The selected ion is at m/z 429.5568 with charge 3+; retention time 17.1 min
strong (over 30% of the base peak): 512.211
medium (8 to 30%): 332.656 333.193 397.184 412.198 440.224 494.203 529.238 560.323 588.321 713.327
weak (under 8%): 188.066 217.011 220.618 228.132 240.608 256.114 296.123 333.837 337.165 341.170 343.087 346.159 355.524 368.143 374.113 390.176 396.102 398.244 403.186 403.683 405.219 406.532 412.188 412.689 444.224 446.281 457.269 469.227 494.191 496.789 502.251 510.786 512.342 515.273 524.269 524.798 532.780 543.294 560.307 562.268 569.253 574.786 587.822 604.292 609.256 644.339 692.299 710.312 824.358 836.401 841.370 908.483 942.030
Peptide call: QERDPTNIKW
Chance of being right: 99%
Calculated mass: 1285.6415 Da | Mass error: +5.5 ppm | Explained intensity: 46% | Cleavages seen: 5 of 9 | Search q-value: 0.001 | Observed mass: 1285.649 Da
What each peak is: b4-NH3 at 512.211, b3-NH3 at 397.184, y2 at 333.193, y4 at 560.323, b4 at 529.238, b9-H2O^2 at 532.780, b6-NH3 at 710.312, b4-H2O^2 at 256.114, y3 at 446.281, b7-NH3 at 824.358, y8^2 at 515.273, b8-NH3^2 at 469.227, y5-NH3 at 644.339, b5-NH3 at 609.256, y4-NH3 at 543.294, b7 at 841.370, b7-H2O^2 at 412.188, b7-H2O^2 iso1 at 412.689

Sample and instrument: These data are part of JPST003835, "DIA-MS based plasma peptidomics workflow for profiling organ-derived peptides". Organism(s): Mus musculus. Conditions of this sample: material: muscle; extract: endogenous peptide extract. Protease: none. MS used: timsTOF HT.